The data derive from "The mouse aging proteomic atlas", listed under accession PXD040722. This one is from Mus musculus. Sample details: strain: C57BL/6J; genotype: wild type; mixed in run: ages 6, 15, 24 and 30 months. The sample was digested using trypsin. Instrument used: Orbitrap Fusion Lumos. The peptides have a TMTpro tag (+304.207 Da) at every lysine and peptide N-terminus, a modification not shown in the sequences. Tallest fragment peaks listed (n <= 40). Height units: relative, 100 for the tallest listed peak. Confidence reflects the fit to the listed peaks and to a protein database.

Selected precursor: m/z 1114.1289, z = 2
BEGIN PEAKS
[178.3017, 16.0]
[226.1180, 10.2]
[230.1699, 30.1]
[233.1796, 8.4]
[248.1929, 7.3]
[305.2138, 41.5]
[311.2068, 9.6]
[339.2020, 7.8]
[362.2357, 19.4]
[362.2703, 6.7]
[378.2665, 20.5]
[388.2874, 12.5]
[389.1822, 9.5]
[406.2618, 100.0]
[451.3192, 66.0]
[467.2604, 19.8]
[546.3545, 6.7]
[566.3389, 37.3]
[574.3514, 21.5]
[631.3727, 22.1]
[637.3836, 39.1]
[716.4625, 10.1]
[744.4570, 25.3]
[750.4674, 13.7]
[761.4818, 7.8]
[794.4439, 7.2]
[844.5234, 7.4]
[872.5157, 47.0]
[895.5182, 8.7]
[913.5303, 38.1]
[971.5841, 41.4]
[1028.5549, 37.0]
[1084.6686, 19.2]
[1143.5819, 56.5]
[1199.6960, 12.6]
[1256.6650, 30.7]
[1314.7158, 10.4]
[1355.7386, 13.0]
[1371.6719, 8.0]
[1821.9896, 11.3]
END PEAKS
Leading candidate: TPAGLQVLN(deam)DYLADK (0.99)
PTMs: deamidation on N9
Elemental formula: C88[13C]14H165N19[15N]4O31
Order taken from the database: P2-A3, A13-D14
Peaks accounted for: 451.3192 [y1]; 637.3836 [y3]; 750.4674 [y4]; 913.5303 [y5]; 1028.5549 [y6]; 1143.5819 [y7]; 1256.6650 [y8]; 1355.7386 [y9]; 1821.9896 [y14]; 406.2618 [b1]; 574.3514 [b3]; 631.3727 [b4]; 744.4570 [b5]; 872.5157 [b6]; 971.5841 [b7]; 1084.6686 [b8]; 1199.6960 [b9]; 1314.7158 [b10]; 895.5182 [y5-18]; 378.2665 [a1]; 546.3545 [a3]; 716.4625 [a5]; 844.5234 [a6]; 226.1180 [int. PAG]; 339.2020 [int. PAGL]; 467.2604 [int. PAGLQ]; 305.2138 [cleaved tag]